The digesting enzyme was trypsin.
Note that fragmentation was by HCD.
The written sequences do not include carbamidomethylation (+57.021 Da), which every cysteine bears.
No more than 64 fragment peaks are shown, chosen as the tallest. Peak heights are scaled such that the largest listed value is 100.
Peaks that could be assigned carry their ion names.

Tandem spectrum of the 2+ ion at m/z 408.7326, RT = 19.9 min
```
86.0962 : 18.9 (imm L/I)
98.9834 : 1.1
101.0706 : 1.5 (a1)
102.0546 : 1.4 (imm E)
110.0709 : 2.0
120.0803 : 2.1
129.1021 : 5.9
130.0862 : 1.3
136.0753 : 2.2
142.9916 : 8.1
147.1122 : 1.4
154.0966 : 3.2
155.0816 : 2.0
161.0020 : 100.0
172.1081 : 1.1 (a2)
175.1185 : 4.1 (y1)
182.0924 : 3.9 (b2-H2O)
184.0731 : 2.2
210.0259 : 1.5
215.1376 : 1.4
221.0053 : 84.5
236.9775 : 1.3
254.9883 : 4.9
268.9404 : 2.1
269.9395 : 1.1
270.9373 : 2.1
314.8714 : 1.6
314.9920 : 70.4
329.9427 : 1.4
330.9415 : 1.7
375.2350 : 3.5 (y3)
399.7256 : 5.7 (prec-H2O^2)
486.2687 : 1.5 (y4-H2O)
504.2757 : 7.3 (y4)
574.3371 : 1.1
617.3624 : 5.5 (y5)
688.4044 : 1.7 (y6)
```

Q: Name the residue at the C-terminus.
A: Residue: arginine (R).

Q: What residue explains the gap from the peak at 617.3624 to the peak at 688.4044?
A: The match is alanine (A): gap 71.0420, residue mass 71.0371.

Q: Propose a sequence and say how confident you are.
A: QAIESLR
Reliability: 0.98
Runners-up: nothing close

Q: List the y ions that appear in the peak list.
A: y1, y3, y4, y5 and y6.

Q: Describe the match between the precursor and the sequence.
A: We calculate m/z 408.7323, so the error is +0.6 ppm.